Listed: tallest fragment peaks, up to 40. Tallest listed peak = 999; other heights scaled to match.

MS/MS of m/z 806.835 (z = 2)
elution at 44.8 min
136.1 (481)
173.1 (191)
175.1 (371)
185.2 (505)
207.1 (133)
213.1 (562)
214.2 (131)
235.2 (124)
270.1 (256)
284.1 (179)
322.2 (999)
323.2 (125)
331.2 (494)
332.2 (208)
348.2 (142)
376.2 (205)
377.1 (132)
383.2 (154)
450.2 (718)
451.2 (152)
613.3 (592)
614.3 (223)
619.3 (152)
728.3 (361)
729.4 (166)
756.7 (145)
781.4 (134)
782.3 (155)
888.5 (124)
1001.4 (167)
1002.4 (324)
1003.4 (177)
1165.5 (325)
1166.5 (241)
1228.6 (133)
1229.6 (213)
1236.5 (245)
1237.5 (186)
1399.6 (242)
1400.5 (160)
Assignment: unassigned

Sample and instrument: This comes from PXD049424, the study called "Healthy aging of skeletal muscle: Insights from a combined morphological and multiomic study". Sample: Homo sapiens. Protease: trypsin. Run on Orbitrap Fusion Lumos, fragmented with HCD. MS2 resolution: low (0.5 m/z tolerance).